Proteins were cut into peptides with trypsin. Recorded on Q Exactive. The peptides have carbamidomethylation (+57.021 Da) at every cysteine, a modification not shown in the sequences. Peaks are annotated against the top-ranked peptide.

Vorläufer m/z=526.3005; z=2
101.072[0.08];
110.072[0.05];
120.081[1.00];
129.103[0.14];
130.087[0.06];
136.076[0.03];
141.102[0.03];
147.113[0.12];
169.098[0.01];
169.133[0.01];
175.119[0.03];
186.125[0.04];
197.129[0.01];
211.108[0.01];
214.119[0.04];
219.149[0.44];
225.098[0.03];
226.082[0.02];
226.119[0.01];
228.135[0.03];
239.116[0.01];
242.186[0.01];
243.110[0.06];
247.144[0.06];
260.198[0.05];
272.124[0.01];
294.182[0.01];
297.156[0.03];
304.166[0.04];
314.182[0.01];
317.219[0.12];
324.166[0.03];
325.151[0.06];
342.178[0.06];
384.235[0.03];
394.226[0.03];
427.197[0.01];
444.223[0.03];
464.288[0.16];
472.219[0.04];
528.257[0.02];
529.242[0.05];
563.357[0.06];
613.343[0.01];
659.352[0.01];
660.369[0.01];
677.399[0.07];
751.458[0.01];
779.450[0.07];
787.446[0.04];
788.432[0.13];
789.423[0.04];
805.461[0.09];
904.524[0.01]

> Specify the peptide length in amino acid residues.
Its length is 9 residues.

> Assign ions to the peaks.
147.113 y1 +K, 260.198 y2 +L, 317.219 y3 +G, 464.288 y4 +F, 563.357 y5 +V, 677.399 y6 +N, 805.461 y7 +Q, 904.524 y8 +V, 247.144 b2 +FV, 129.103 y1-H2O, 130.087 y1-NH3, 242.186 y2-H2O, 660.369 y6-NH3, 788.432 y7-NH3, 472.219 b4-NH3, 219.149 a2, 186.125 internal NV-CO, 214.119 internal NV, 228.135 internal VQ, 243.110 internal QN, 304.166 internal VFG, 342.178 internal VQN, 101.072 imm(Q), 120.081 imm(F)

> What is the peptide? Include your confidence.
FVQNVFGLK
Confidence in the match: confident